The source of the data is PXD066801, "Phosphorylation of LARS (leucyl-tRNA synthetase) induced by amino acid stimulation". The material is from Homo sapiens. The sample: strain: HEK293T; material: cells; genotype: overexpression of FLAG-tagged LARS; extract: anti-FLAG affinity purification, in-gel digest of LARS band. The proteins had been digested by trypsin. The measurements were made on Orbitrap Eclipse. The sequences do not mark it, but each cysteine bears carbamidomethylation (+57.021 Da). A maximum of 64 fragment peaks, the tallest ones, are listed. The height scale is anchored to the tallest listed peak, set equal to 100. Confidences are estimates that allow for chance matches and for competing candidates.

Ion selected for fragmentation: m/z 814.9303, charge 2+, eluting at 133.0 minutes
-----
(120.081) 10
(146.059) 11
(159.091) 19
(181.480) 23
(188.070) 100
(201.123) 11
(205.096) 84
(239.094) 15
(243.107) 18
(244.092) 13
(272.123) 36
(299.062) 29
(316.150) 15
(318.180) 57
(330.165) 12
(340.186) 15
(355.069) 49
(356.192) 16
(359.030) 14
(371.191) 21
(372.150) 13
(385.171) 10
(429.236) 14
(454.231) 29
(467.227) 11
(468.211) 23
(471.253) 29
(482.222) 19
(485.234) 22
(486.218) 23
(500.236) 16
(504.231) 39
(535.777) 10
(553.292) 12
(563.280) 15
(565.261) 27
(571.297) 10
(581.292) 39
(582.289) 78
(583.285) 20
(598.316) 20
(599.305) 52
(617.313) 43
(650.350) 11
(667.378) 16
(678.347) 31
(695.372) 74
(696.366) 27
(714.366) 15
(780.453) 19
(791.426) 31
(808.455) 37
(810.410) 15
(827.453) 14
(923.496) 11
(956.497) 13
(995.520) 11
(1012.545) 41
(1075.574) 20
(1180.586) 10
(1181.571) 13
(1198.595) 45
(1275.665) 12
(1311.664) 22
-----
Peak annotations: {"immonium W": 159.091, "y1+": 205.096, "b3-H2O+": 272.123, "internal-TVD": 316.150, "y2+": 318.180, "internal-PIE": 340.186, "internal-NQL": 356.192, "b4-H2O+": 371.191, "internal-ENQ": 372.150, "internal-TVDL": 429.236, "internal-PIEN": 454.231, "internal-IENQ": 485.234, "b5-H2O+": 486.218, "b5+": 504.231, "internal-PIENQ": 582.289, "b6-H2O+": 599.305, "b6+": 617.313, "internal-PIENQL": 695.372, "b7-H2O+": 696.366, "b7+": 714.366, "b8+": 827.453, "b9+": 956.497, "y8-NH3+": 995.520, "y8+": 1012.545, "b11-H2O+": 1180.586, "b11-NH3+": 1181.571, "b11+": 1198.595, "b12+": 1311.664}
Sequence: TSTVDLPIENQLLW, 99%
Theoretical neutral mass: 1627.8457 Da; Precursor mass error: +0.2 ppm; Share of listed intensity explained: 53%; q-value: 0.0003; Order not fixed by the main ion series: T1-D5, N10-Q11